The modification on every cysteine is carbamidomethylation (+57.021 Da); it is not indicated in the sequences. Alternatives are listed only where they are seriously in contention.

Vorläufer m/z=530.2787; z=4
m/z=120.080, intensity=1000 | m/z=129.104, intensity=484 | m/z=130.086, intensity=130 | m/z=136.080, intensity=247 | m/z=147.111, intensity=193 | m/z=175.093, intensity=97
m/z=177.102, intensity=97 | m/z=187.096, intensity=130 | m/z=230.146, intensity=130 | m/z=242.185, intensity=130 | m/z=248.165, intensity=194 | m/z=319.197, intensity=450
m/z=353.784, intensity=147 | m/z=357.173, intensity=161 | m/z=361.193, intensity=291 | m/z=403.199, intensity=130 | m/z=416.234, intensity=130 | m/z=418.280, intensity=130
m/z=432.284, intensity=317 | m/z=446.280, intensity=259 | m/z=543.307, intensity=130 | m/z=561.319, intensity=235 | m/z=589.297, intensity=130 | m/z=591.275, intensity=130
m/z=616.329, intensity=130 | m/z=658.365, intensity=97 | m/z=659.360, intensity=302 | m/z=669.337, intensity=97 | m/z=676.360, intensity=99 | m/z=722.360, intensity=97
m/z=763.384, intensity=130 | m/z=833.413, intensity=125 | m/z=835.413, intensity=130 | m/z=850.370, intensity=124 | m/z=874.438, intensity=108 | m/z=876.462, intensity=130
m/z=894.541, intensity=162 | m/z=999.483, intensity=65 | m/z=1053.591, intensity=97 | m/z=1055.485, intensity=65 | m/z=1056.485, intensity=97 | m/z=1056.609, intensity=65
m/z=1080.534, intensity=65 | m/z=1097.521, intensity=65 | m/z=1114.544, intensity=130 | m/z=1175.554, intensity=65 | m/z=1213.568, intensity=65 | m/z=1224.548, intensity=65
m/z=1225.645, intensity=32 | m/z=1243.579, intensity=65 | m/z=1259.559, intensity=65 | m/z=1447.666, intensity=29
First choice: LKGFPDAFKEYFNELATK [99%]
Molecular formula: C101H148N22O28
Theoretical neutral mass: 2117.0833 Da
Explained intensity: 48%
Bond coverage: 11 of 17
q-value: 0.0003
Protein match: Protein SIEVE ELEMENT OCCLUSION B-like (E5676_scaffold216G001780, A0A5A7UNM6)
Protein's organism: Cucumis melo
Assigned peaks:
  120.080 imm(F)
  130.086 y1-NH3
  147.111 y1
  230.146 y2-H2O
  242.185 b2
  248.165 y2
  319.197 y3
  418.280 a4
  432.284 y4
  446.280 b4
  543.307 y5-H2O
  561.319 y5
  658.365 b6
  722.360 b12²⁺
  835.413 b14-NH3²⁺
  876.462 b8
  1097.521 y9-NH3
  1114.544 y9

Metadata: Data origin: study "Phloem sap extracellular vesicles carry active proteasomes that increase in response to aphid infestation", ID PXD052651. The specimen is from Cucumis melo var. momordica. Sample details: material: phloem sap extracellular vesicles. The protease used was trypsin. The spectra were recorded on TripleTOF 5600.